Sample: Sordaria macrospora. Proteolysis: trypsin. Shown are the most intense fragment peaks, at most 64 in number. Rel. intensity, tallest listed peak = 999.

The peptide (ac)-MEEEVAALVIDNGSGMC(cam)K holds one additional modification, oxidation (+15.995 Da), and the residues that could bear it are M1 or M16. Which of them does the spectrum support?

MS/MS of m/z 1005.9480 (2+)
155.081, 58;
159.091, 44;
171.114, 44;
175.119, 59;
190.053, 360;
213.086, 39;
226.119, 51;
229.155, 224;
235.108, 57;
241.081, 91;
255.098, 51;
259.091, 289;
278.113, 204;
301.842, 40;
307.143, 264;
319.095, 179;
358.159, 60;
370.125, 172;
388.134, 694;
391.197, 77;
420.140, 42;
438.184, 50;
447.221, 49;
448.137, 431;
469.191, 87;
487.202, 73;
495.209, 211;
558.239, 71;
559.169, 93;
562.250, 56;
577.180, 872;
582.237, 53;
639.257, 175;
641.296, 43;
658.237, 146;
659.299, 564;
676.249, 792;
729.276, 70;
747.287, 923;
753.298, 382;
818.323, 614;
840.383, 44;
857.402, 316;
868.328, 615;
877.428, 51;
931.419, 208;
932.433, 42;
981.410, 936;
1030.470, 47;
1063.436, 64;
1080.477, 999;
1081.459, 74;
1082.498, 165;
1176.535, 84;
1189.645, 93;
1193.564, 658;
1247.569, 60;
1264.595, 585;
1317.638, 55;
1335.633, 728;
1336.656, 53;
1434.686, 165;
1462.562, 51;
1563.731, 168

Take b(6) at 747.287, y(9) at 981.410 and y(10) at 1080.477: this evidence fits M1 and not M16. The site is M1: (ac)-M(ox)EEEVAALVIDNGSGMC(cam)K.

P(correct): 0.99
Marked peaks: 1080.477 [y(10)], 981.410 [y(9)], 747.287 [b(6)], 577.180 [b(4)], 676.249 [b(5)], 1335.633 [y(13)], 388.134 [internal EEE], 1193.564 [y(11)], 868.328 [y(8)], 818.323 [b(7)], 1264.595 [y(12)], 448.137 [b(3)], 753.298 [y(7)], 190.053 [b(1)], 259.091 [internal EE], 307.143 [y(2)], 495.209 [y(4)], 319.095 [b(2)], 639.257 [y(6)], 370.125 [internal EEE-18], 1563.731 [y(15)], 658.237 [b(5)-18], 559.169 [b(4)-18], 241.081 [internal EE-18], 1176.535 [y(11)-17], 487.202 [internal EEEV], 729.276 [b(6)-18], 358.159 [internal EEV], 1247.569 [y(12)-17], 1317.638 [y(13)-18], 582.237 [y(5)], 255.098 [b(2)-64], 438.184 [y(3)], 1030.470 [b(9)], 171.114 [internal VA], 420.140 [a(3)]